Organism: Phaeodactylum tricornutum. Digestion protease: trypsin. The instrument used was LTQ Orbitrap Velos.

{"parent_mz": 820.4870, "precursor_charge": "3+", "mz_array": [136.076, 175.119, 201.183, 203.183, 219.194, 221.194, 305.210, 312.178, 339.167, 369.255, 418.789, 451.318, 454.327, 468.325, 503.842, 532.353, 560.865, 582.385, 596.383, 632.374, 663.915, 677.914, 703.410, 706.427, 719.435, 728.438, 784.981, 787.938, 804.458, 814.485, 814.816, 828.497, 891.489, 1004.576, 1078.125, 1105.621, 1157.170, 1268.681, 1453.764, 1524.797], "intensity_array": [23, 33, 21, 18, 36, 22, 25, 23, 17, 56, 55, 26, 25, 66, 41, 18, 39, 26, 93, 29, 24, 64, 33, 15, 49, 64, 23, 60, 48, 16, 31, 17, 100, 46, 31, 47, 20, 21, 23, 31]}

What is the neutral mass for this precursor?
2458.439 Da, which is the difference m/z − 1.00728 multiplied by 3.

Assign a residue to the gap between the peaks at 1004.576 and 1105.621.
The spacing comes out at 101.045. That corresponds to threonine (T), residue mass 101.048.

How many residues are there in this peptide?
The peptide has 19 residues.

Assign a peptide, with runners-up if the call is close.
(itraq8)-K(itraq8)VVAGGAYTLSTASAVTVR
Confidence: 99%

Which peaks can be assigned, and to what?
  136.076 immonium Y
  175.119 y1+
  305.210 whole tag
  369.255 b1++
  418.789 b2++
  468.325 b3++
  503.842 b4++
  532.353 b5++
  560.865 b6++
  596.383 b7++
  632.374 y6+
  677.914 b8++
  703.410 y7+
  719.435 b9-H2O++
  728.438 b9++
  784.981 b10++
  804.458 y8+
  814.485 parent-H2O+++
  814.816 parent-NH3+++
  828.497 b11++
  891.489 y9+
  1004.576 y10+
  1105.621 y11+
  1268.681 y12+
  1453.764 y15+
  1524.797 y16+

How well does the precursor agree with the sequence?
theoretical_mz=820.4862; error=+0.9 ppm.

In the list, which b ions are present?
b1, b2, b3, b4, b5, b6, b7, b8, b9, b10 and b11.

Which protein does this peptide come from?
60S ribosomal protein L37a (PTTT1_LOCUS16055, A0A8J9T0P3), residues 62 to 80.

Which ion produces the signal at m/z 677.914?
The peak at m/z 677.914 is b8++: the first 8 residues (KVVAGGAY), charge 2+.